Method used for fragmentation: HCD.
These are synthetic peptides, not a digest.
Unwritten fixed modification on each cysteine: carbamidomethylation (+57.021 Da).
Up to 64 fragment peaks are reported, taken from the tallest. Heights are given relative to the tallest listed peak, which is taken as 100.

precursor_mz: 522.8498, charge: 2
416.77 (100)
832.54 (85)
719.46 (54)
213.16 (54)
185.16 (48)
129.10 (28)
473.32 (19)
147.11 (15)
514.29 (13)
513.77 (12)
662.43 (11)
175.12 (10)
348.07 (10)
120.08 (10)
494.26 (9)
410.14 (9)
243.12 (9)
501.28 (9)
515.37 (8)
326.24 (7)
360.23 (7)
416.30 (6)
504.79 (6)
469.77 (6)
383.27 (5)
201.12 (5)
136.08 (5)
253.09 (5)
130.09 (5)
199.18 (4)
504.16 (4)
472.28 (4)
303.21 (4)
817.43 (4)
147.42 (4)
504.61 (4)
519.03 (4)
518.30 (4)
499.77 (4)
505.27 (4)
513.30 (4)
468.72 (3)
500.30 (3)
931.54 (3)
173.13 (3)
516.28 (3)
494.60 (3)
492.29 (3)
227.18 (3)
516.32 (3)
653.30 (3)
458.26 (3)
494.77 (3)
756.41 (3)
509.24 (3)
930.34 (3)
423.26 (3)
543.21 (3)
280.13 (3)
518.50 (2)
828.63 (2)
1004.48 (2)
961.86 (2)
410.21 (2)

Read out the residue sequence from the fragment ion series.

In neutral form, the 2+ precursor at m/z 522.8498 has a mass of 1043.685 Da.

y ladder from the C-terminus, baseline water + proton = 19.018:
y1 175.12: +156.10 = R
y2 303.21: +128.09 = K
y3 416.30: +113.09 = L/I
y4 515.37: +99.07 = V
y5 662.43: +147.06 = F
y6 719.46: +57.03 = G
y7 832.54: +113.08 = L/I
MH+ - last y ion: 212.15 = a gap consistent with L/I + V

We read the b series from the N-terminus, starting from a proton (1.007):
b2 213.16: +212.15 = a gap consistent with L/I + V
b3 326.24: +113.08 = L/I
b4 383.27: +57.03 = G

From these steps alone: [gap 212.15]LGFVLKR. I and L are not distinguished.

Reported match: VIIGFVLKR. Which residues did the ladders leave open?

- VI: calculated 212.152, observed 212.15
Calculated mass 1043.686 Da; observed 1043.685 Da.

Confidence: 0.99
Labelled peaks: Imm-F (120.08) | y1 (175.12) | a2 (185.16) | internal-II-CO (199.18) | b2 (213.16) | internal-II (227.18) | y2 (303.21) | b3 (326.24) | y6(2+) (360.23) | b4 (383.27) | y3 (416.30) | y7(2+) (416.77) | y8(2+) (473.32) | y4 (515.37) | y5 (662.43) | y6 (719.46) | y7 (832.54)